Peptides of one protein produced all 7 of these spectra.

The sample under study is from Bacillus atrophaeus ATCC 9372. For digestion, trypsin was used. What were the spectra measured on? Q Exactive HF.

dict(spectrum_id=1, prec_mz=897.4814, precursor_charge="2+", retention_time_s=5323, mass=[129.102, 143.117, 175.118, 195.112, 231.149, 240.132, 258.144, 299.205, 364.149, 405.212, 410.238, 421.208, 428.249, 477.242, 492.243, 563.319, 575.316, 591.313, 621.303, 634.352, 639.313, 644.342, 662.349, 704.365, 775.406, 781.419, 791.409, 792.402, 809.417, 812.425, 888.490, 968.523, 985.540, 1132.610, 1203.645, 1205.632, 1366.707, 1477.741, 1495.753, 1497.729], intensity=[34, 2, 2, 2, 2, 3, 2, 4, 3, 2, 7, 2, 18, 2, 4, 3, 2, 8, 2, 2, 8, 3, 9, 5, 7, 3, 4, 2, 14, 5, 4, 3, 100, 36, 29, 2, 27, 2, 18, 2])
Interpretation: GLKEYAFPIANINTSR
Estimated probability: 99%
Peak annotations: 143.117 (a2), 175.118 (y1), 240.132 (int. KE-H2O), 258.144 (int. KE), 299.205 (b3), 364.149 (int. EYA), 410.238 (b4-H2O), 421.208 (int. KEY), 428.249 (b4), 477.242 (y4), 492.243 (int. KEYA), 563.319 (a5), 591.313 (b5), 634.352 (a6), 644.342 (b6-H2O), 662.349 (b6), 704.365 (y6), 775.406 (y7), 781.419 (a7), 791.409 (b7-H2O), 809.417 (b7), 812.425 (y14^2+), 888.490 (y8), 968.523 (y9-NH3), 985.540 (y9), 1132.610 (y10), 1203.645 (y11), 1366.707 (y12), 1477.741 (y13-H2O), 1495.753 (y13)

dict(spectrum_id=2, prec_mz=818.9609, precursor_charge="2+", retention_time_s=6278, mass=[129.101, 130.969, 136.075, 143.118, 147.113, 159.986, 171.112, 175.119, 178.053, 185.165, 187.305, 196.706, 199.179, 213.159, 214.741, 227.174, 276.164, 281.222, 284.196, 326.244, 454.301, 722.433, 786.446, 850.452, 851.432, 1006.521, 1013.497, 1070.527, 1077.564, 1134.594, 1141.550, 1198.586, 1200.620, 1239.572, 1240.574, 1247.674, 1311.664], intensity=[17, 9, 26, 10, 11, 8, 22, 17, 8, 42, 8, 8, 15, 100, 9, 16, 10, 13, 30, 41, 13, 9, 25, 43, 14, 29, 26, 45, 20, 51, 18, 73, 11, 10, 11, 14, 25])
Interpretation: IVILGAGYGGLM(+15.99)TVTR
Estimated probability: 99%
Peak annotations: 136.075 (Imm-Y), 143.118 (int. LG-CO), 171.112 (int. LG), 175.119 (y1), 185.165 (a2), 199.179 (int. IL-CO), 213.159 (b2), 227.174 (int. IL), 276.164 (y2), 284.196 (int. ILG), 326.244 (b3), 786.446 (y8-CH4SO), 850.452 (y8), 1013.497 (y9), 1070.527 (y10), 1077.564 (y11-CH4SO), 1134.594 (y12-CH4SO), 1141.550 (y11), 1198.586 (y12), 1247.674 (y13-CH4SO), 1311.664 (y13)

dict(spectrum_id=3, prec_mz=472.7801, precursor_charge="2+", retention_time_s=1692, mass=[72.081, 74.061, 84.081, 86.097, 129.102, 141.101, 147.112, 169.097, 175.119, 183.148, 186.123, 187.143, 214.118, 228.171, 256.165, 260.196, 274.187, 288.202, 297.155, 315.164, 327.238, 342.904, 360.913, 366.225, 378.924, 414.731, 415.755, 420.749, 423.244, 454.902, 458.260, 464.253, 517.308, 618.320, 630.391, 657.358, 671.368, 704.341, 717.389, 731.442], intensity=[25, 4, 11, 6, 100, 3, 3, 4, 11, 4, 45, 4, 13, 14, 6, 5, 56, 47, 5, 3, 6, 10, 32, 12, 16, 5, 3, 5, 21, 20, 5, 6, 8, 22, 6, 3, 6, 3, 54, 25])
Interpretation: VKVNTDLR
Estimated probability: 85%
Peak annotations: 72.081 (Imm-V), 74.061 (Imm-T), 84.081 (Imm-K-NH3), 86.097 (Imm-L/I), 175.119 (y1), 228.171 (b2), 288.202 (y2), 327.238 (b3), 414.731 (y7-NH3^2+), 423.244 (y7^2+), 618.320 (y5), 657.358 (b6), 717.389 (y6)
Likely also present: NVTIKDVR/2 at m/z 472.78, with 214.118 (b2), 274.187 (y2), 315.164 (b3), 517.308 (y4), 630.391 (y5), 671.368 (b6), 731.442 (y6)

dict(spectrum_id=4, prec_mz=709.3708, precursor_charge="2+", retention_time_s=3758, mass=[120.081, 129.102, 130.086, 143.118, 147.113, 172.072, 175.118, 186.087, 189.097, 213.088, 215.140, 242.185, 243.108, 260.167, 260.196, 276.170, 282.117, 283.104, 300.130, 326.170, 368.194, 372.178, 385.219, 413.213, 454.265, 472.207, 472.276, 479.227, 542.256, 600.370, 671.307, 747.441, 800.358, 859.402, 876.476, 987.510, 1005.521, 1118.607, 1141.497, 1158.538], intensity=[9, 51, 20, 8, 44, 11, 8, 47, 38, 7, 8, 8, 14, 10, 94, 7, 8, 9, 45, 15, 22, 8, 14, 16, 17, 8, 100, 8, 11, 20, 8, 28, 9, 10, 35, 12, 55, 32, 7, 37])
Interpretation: GGGQLEEFKPDIK
Estimated probability: 99%
Peak annotations: 120.081 (Imm-F), 129.102 (y1-H2O), 130.086 (y1-NH3), 147.113 (y1), 172.072 (b3), 186.087 (int. GQ), 213.088 (int. PD), 242.185 (y2-H2O), 243.108 (int. GGQ), 260.196 (y2), 276.170 (int. FK), 282.117 (b4-H2O), 283.104 (b4-NH3), 300.130 (b4), 326.170 (int. PDI), 372.178 (int. LEE), 385.219 (a5), 413.213 (b5), 454.265 (y4-H2O), 472.276 (y4), 542.256 (b6), 600.370 (y5), 747.441 (y6), 800.358 (b8-H2O), 876.476 (y7), 987.510 (y8-H2O), 1005.521 (y8), 1118.607 (y9), 1158.538 (b11)

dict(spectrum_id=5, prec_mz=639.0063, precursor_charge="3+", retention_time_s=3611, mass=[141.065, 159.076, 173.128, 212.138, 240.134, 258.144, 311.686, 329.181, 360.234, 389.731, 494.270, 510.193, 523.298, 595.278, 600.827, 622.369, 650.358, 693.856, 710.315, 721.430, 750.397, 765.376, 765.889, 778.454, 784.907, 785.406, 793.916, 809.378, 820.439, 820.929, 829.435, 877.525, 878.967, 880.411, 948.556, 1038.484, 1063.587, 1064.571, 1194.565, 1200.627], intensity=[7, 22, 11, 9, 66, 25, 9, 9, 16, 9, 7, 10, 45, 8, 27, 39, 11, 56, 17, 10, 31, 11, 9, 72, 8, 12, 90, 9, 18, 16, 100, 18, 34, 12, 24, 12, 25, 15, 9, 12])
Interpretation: GTVASLGEHDAVGVVYGRK
Estimated probability: 99%
Peak annotations: 141.065 (b2-H2O), 159.076 (b2), 240.134 (b3-H2O), 258.144 (b3), 311.686 (y5^2+), 329.181 (b4), 360.234 (y3), 389.731 (y7^2+), 523.298 (y4), 600.827 (y11^2+), 622.369 (y5), 693.856 (y13^2+), 721.430 (y6), 750.397 (y14^2+), 778.454 (y7), 784.907 (y15-H2O^2+), 785.406 (y15-NH3^2+), 793.916 (y15^2+), 820.929 (y16-NH3^2+), 829.435 (y16^2+), 877.525 (y8), 878.967 (y17^2+), 948.556 (y9), 1038.484 (b11), 1063.587 (y10), 1194.565 (b13)

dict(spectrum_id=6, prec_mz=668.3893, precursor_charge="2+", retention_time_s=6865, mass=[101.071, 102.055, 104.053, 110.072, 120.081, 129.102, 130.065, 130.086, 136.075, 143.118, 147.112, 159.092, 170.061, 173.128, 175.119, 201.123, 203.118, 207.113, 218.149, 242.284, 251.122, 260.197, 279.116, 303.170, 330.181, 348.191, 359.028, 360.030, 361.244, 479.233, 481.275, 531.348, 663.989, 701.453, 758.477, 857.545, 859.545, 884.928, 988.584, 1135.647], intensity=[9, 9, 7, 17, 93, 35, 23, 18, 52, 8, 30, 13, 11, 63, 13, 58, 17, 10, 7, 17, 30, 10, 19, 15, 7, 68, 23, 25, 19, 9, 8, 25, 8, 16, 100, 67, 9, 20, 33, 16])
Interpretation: SLFMVGGIGLTLK
Estimated probability: 99%
Peak annotations: 104.053 (Imm-M), 120.081 (Imm-F), 129.102 (y1-H2O), 130.086 (y1-NH3), 147.112 (y1), 173.128 (a2), 201.123 (b2), 251.122 (int. FM-CO), 260.197 (y2), 279.116 (int. FM), 330.181 (b3-H2O), 348.191 (b3), 361.244 (y3), 479.233 (b4), 531.348 (y5), 701.453 (y7), 758.477 (y8), 857.545 (y9), 988.584 (y10), 1135.647 (y11)

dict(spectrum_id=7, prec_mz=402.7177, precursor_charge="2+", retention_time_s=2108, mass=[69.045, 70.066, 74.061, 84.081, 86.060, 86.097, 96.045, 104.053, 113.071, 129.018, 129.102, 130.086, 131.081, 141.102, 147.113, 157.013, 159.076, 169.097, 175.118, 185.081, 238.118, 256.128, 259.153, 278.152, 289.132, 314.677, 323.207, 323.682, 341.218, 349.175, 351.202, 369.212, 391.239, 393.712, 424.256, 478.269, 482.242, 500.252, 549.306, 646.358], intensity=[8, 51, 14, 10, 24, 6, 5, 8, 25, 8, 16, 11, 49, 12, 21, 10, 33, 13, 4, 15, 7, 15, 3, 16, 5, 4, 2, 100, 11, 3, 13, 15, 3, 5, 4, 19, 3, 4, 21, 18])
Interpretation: GTPASIMK
Estimated probability: 99%
Peak annotations: 70.066 (Imm-P), 74.061 (Imm-T), 84.081 (Imm-K-NH3), 86.097 (Imm-L/I), 104.053 (Imm-M), 129.102 (y1-H2O), 130.086 (y1-NH3), 131.081 (a2), 141.102 (int. PA-CO), 147.113 (y1), 159.076 (b2), 169.097 (int. PA), 238.118 (b3-H2O), 256.128 (b3), 278.152 (y2), 314.677 (y6-H2O^2+), 323.682 (y6^2+), 369.212 (int. PASI), 391.239 (y3), 393.712 (parent-H2O^2+), 478.269 (y4), 500.252 (int. PASIM), 549.306 (y5), 646.358 (y6)

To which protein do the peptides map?
NAD-disulfide oxidoreductase (BATR1942_13880, A0ABM5M0M1).

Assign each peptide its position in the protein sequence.
IVILGAGYGGLMTVTR (8-23), GLKEYAFPIANINTSR (120-135), VKVNTDLR (284-291), GGGQLEEFKPDIK (340-352), GTVASLGEHDAVGVVYGRK (353-371), GTPASIMK (374-381), SLFMVGGIGLTLK (388-400).

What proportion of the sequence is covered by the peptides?
That is 93 of 407 residues, so 23%.